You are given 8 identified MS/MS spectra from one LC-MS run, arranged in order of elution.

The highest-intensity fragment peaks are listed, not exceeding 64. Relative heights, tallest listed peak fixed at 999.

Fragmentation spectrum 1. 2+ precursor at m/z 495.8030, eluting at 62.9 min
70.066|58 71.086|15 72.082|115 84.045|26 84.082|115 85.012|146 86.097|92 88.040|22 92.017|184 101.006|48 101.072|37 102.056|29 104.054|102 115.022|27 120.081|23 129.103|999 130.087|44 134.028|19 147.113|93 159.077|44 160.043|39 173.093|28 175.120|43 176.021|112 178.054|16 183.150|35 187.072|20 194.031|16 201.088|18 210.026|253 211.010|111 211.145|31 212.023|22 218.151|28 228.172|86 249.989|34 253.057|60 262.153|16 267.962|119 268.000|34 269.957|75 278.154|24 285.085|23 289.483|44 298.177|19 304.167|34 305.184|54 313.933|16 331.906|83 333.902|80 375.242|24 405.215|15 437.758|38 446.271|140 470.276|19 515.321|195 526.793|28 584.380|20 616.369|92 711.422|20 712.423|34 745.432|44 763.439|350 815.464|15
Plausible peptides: {"VKFTPLSAK": "99%"}
Molecular formula: C47H79N11O12
Precursor mass error: +0.5 ppm
Matched intensity: 54%
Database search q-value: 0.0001
Explained peaks: immonium P at 70.066; immonium V at 72.082; immonium K-17 at 84.082; immonium L/I at 86.097; immonium F at 120.081; y1-18 at 129.103; y1-17 at 130.087; y1 at 147.113; b2-17 at 211.145; y2 at 218.151; b2 at 228.172; internal PLS at 298.177; y3 at 305.184; b3 at 375.242; y8-17^2+ at 437.758; y8^2+ at 446.271; y5 at 515.321; y6 at 616.369; y7-18 at 745.432; y7 at 763.439

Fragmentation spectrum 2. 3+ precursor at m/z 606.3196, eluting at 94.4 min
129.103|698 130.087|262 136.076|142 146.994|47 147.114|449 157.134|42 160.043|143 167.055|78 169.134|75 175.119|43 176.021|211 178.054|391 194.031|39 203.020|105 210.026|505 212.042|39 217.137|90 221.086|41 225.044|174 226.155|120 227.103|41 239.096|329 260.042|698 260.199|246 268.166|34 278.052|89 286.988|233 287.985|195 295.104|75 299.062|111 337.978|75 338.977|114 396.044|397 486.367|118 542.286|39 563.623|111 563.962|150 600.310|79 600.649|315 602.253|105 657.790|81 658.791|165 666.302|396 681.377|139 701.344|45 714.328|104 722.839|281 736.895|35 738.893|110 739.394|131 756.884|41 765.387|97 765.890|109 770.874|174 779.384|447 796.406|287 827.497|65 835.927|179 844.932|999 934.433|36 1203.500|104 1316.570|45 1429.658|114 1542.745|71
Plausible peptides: {"KPDDSYQRPEDLLLK": "99%"}
Molecular formula: C80H129N21O27
Precursor mass error: +0.2 ppm
Matched intensity: 53%
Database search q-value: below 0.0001
Explained peaks: y1-18 at 129.103; y1-17 at 130.087; immonium Y at 136.076; y1 at 147.114; b2 at 226.155; internal PE at 227.103; y2 at 260.199; y4 at 486.367; y14^3+ at 563.623; y14^3+ isotope at 563.962; precursor-17^3+ at 600.649; b11-17^2+ at 657.790; b11^2+ at 666.302; y11^2+ at 681.377; b12-17^2+ at 714.328; b12^2+ at 722.839; y12^2+ at 738.893; y12^2+ isotope at 739.394; b13-17^2+ at 770.874; b13^2+ at 779.384; y13^2+ at 796.406; y7 at 827.497; b14^2+ at 835.927; y14^2+ at 844.932

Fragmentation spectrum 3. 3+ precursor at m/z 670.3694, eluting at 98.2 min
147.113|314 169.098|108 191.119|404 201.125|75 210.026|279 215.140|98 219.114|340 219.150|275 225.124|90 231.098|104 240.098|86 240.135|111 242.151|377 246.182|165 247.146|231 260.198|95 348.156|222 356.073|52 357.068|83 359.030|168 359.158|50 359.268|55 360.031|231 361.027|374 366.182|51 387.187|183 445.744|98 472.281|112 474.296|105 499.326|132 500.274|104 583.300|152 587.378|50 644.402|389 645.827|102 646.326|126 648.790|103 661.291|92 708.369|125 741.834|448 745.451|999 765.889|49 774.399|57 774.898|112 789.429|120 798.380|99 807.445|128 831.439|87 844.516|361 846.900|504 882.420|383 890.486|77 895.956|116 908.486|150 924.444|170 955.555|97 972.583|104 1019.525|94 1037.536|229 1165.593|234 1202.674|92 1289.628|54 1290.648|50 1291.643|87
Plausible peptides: {"IQVEHTVTEQVTGIDIVK": "99%"}
Molecular formula: C88H149N23O30
Precursor mass error: +1.1 ppm
Matched intensity: 45%
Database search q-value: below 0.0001
Explained peaks: y1 at 147.113; internal TV at 201.125; b2-17 at 225.124; internal TE at 231.098; b2 at 242.151; y2 at 246.182; internal TEQ at 359.158; y3 at 359.268; internal VEH at 366.182; internal TGID at 387.187; b8-18^2+ at 445.744; y4 at 474.296; b10^2+ at 583.300; y5 at 587.378; y6 at 644.402; b6 at 708.369; y7 at 745.451; b7-18 at 789.429; b7 at 807.445; y8 at 844.516; b8-18 at 890.486; b8 at 908.486; y9-17 at 955.555; y9 at 972.583; b9-18 at 1019.525; b9 at 1037.536; b10 at 1165.593; y11 at 1202.674

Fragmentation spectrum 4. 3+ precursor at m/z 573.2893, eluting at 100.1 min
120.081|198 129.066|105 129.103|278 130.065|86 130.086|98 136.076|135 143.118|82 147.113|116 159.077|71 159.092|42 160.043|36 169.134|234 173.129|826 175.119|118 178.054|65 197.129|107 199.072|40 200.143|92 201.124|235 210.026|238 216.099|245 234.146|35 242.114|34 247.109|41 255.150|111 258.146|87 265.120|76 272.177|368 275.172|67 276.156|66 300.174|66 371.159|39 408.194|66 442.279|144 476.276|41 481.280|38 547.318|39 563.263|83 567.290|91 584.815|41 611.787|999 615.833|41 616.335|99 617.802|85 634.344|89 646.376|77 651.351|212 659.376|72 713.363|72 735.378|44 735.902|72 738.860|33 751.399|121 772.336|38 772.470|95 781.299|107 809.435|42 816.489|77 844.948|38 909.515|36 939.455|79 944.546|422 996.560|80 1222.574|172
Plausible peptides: {"WIPVPGEGGHMDIGPR": "90%"}
Molecular formula: C77H116N22O21S
Precursor mass error: +3.2 ppm
Matched intensity: 28%
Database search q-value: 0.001
Explained peaks: immonium W at 159.092; y1 at 175.119; y2-17 at 255.150; y2 at 272.177; b2 at 300.174; y4 at 442.279; y11^2+ at 563.263; precursor-18^3+ at 567.290; y12^2+ at 611.787; y9 at 939.455; y12 at 1222.574

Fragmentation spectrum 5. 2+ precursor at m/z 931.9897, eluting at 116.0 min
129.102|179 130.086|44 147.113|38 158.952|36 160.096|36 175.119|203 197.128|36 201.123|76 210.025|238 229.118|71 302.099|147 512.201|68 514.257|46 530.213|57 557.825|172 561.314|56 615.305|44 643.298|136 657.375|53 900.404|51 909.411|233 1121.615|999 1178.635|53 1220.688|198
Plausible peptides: {"EVEGDIVPYLVNMTKR": "90%"}
Molecular formula: C82H135N21O26S
Precursor mass error: +2.2 ppm
Matched intensity: 64%
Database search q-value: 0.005
Explained peaks: y1 at 175.119; internal VP at 197.128; a2 at 201.123; b2 at 229.118; internal EGD at 302.099; b5-18 at 512.201; b5 at 530.213; y9^2+ at 561.314; a6 at 615.305; b6 at 643.298; y9 at 1121.615; y10 at 1220.688

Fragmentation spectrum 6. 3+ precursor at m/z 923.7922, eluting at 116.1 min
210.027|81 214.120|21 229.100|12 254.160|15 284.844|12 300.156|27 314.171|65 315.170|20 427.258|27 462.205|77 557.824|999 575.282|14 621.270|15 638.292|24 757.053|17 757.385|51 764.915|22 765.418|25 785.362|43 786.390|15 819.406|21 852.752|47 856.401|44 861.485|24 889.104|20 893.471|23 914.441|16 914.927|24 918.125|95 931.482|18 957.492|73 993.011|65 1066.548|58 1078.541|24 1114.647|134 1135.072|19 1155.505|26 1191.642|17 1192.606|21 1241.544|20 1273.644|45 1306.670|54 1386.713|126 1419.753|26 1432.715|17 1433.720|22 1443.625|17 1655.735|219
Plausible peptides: {"NVTADHFAGAAADEVADPRPYAEILR": "90%"}
Molecular formula: C121H185N35O40
Precursor mass error: +1.1 ppm
Matched intensity: 72%
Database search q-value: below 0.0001
Explained peaks: b2 at 214.120; internal PR at 254.160; internal EVA at 300.156; internal AEI at 314.171; b3 at 315.170; internal AEIL at 427.258; y9^2+ at 557.824; b6 at 638.292; y13^2+ at 764.915; y13^2+ isotope at 765.418; b7 at 785.362; b8 at 856.401; y7 at 861.485; y16^2+ at 893.471; precursor-17^3+ at 918.125; y18^2+ at 957.492; y19^2+ at 993.011; y20^2+ at 1066.548; y9 at 1114.647; y21^2+ at 1135.072; y22^2+ at 1192.606; b13 at 1241.544; b17 at 1655.735

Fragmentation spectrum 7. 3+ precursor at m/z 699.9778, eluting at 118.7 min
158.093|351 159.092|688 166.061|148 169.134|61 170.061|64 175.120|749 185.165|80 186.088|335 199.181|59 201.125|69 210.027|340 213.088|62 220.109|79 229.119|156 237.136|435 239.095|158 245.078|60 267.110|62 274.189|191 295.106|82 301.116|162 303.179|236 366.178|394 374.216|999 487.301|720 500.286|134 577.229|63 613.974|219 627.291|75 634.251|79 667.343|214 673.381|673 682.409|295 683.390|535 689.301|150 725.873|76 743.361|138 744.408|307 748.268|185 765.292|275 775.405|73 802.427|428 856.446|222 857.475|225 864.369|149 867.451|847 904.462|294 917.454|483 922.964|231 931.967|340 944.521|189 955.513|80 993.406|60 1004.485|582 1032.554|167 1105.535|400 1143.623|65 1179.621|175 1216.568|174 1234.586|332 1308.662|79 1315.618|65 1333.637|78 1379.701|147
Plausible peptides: {"NADFEGMVETSDEWIAQR": "99%"}
Molecular formula: C89H132N24O33S
Precursor mass error: +0.3 ppm
Matched intensity: 53%
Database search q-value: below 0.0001
Explained peaks: a2 at 158.093; immonium W at 159.092; y1 at 175.120; b2 at 186.088; internal VE-28 at 201.125; internal VE at 229.119; internal DE at 245.078; b3 at 301.116; y2 at 303.179; y3 at 374.216; y4 at 487.301; b5 at 577.229; b6 at 634.251; y5 at 673.381; b7-17 at 748.268; b7 at 765.292; y6 at 802.427; b8 at 864.369; y7 at 917.454; b9 at 993.406; y8 at 1004.485; y9 at 1105.535; y10-18 at 1216.568; y10 at 1234.586; y11 at 1333.637
Another precursor seems to contribute: VHEPSVAAEFKEQFPEVR (3+, m/z 700.35): b2 at 237.136; y2 at 274.189; b3 at 366.178; y4 at 500.286; y7 at 904.462; y8 at 1032.554; y9 at 1179.621; y10 at 1308.662; y11 at 1379.701

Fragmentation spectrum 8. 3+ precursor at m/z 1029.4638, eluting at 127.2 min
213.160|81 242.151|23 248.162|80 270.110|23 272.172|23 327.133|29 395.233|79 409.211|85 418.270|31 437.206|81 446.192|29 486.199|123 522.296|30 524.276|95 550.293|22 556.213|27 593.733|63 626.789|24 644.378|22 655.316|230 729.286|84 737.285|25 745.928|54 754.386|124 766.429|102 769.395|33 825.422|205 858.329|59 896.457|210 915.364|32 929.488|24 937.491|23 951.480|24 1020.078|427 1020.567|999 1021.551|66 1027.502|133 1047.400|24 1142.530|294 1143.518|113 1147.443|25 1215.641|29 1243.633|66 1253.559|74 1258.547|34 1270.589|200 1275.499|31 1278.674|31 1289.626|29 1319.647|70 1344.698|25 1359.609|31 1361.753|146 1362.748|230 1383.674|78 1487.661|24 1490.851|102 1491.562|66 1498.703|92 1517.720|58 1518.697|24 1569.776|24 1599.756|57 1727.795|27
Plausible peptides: {"LVPSWDAGDEGMTGATDLQDMAAVMEFTK": "99%"}
Molecular formula: C132H204N32O47S3
Precursor mass error: -0.7 ppm
Matched intensity: 40%
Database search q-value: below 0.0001
Explained peaks: b2 at 213.160; internal AAV at 242.151; y2 at 248.162; y3 at 395.233; internal PSWD at 486.199; y4 at 524.276; y11-18^2+ at 626.789; y5 at 655.316; y6 at 754.386; b7 at 769.395; y7 at 825.422; y8 at 896.457; y9 at 1027.502; y10 at 1142.530; y11-17 at 1253.559; b12 at 1258.547; y11 at 1270.589; b13 at 1359.609; y12 at 1383.674; b15 at 1487.661; y13 at 1498.703; y14 at 1599.756; y16 at 1727.795

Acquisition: The digest was prepared with trypsin. Instrument = Q Exactive.